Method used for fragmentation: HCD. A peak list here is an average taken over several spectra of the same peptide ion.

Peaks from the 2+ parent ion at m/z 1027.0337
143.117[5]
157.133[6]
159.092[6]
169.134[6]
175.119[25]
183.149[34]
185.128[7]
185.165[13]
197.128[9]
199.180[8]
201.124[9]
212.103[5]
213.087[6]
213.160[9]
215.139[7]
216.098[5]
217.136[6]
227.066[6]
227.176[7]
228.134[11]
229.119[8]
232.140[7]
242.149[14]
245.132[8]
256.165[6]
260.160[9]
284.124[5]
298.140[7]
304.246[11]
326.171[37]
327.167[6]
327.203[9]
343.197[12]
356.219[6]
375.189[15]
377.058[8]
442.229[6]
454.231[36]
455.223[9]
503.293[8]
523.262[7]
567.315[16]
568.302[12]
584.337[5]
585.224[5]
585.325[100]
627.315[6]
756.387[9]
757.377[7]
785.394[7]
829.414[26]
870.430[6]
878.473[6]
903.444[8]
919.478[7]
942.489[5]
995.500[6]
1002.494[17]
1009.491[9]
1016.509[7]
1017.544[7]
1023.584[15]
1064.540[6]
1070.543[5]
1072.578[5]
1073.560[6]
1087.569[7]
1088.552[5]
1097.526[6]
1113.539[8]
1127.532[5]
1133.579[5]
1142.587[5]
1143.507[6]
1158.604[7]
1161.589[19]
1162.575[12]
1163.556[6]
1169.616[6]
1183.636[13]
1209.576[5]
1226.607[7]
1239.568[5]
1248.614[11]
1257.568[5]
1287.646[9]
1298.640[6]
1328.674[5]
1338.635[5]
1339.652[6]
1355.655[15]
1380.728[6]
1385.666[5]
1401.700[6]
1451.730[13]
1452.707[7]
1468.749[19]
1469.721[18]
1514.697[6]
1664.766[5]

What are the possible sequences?
VINDKGENGWLEIPIDQL (prob. 0.99)

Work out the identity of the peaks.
{"159.092": "Imm-W", "185.165": "a(2)", "213.160": "b(2)", "242.149": "y(2)-H2O", "260.160": "y(2)", "326.171": "internal-PID", "327.203": "b(3)", "356.219": "internal-LEI", "375.189": "y(3)", "442.229": "b(4)", "454.231": "internal-PIDQ", "455.223": "b(9)-H2O++", "567.315": "y(5)-H2O", "568.302": "y(5)-NH3", "585.325": "y(5)", "756.387": "b(7)", "757.377": "b(7) 13C", "870.430": "b(8)", "1113.539": "b(10)", "1183.636": "y(10)", "1209.576": "b(11)-NH3", "1226.607": "b(11)", "1338.635": "b(12)-NH3", "1339.652": "b(12)-NH3 13C", "1355.655": "b(12)", "1451.730": "b(13)-NH3", "1468.749": "b(13)"}